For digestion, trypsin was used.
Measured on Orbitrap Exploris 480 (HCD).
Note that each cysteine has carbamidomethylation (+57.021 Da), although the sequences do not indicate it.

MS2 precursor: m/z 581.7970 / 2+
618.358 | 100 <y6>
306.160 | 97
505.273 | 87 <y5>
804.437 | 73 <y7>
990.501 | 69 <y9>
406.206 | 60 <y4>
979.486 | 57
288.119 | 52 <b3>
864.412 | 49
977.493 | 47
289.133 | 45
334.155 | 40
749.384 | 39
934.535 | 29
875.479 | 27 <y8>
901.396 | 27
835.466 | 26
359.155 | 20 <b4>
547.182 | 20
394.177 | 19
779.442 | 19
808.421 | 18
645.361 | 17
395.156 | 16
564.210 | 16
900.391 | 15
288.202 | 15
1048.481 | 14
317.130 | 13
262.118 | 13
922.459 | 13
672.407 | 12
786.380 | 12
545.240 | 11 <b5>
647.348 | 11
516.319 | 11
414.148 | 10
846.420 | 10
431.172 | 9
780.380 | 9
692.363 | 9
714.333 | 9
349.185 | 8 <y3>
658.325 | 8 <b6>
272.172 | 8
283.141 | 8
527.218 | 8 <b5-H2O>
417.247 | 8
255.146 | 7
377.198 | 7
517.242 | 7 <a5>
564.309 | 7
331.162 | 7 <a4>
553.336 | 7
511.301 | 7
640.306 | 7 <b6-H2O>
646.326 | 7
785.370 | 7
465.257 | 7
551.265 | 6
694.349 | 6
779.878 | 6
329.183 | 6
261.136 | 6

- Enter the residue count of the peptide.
  The peptide is 11 residues long.

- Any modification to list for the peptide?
  No reportable modification.

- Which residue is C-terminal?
  R = arginine.

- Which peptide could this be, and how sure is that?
  TADAWLVGSSR (prob. 0.99)
Probable second peptide in the scan: ALGNYEVELR (2+), giving 288.202 is y2, 417.247 is y3, 645.361 is y5, 808.421 is y6, 922.459 is y7, 979.486 is y8